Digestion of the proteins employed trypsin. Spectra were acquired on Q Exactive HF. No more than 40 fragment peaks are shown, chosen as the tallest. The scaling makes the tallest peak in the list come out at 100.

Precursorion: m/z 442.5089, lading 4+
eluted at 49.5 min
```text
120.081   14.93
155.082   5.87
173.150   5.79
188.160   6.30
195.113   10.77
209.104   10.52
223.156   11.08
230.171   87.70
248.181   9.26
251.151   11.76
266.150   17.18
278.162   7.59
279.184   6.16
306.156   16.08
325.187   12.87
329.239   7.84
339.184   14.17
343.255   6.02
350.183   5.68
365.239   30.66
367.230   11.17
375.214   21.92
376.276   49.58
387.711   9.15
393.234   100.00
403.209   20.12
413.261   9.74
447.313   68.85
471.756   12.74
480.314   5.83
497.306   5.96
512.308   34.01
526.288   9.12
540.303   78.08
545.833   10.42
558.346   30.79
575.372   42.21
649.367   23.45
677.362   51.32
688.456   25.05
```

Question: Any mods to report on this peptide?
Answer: Yes. What should be reported: a TMT 6/10/11-plex tag on the N-terminus and a TMT 6/10/11-plex tag on K11.

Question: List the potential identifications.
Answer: [TMT6plex]-YFHPPAHLQAK[TMT6plex] (99%)

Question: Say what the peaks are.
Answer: {"376.28": "y1", "447.31": "y2", "575.37": "y3", "688.46": "y4", "413.26": "y5^2+", "497.31": "y7^2+", "545.83": "y8^2+", "393.23": "b1", "540.30": "b2", "677.36": "b3", "339.18": "b3^2+", "387.71": "b4^2+", "471.76": "b6^2+", "558.35": "y3-17", "365.24": "a1", "512.31": "a2", "649.37": "a3", "195.11": "int PP", "209.10": "int AH", "223.16": "int HL-28", "251.15": "int HL", "266.15": "int PPA", "306.16": "int PAH", "403.21": "int HPPA", "120.08": "F immonium", "230.17": "cleaved tag"}